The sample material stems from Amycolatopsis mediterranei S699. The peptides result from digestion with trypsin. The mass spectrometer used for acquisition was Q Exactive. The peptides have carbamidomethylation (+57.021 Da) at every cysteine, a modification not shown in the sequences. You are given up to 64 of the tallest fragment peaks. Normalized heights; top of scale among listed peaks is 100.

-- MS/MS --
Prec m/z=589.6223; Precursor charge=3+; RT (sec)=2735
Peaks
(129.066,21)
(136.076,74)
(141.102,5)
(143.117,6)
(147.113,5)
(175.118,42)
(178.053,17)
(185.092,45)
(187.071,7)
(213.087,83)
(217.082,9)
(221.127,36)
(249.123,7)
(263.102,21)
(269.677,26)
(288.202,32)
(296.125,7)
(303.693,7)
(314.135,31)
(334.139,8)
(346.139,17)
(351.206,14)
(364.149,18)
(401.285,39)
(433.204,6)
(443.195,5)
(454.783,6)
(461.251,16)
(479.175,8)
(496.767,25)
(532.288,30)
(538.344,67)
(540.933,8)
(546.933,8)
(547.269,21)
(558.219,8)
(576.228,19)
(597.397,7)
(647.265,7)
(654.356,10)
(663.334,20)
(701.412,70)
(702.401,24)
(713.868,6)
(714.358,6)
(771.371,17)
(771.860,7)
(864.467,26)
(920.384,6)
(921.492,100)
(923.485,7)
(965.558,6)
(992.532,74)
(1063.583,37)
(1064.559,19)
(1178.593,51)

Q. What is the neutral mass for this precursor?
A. 1765.845 Da, from (m/z − 1.00728) × 3.

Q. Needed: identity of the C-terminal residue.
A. The residue is arginine (R).

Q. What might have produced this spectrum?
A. GAPDTFDAAGYYHLIR (very strong)

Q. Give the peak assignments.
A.
mz,ion
129.066,b2
136.076,immonium Y
175.118,y1
185.092,int(PD-CO)
187.071,int(DA)
213.087,int(PD)
217.082,int(DT)
221.127,int(TF-CO)
249.123,int(TF)
263.102,int(FD)
269.677,y4^2
288.202,y2
296.125,int(PDT-H2O)
314.135,int(PDT)
334.139,int(FDA)
346.139,int(DTF-H2O)
351.206,y5^2
364.149,int(DTF)
401.285,y3
461.251,y7^2
479.175,int(DTFD)
496.767,y8^2
532.288,y9^2
538.344,y4
546.933,y14^3
576.228,int(PDTFD)
647.265,int(PDTFDA)
663.334,y11^2
701.412,y5
713.868,y12^2
771.371,y13^2
864.467,y6
921.492,y7
992.532,y8
1178.593,y10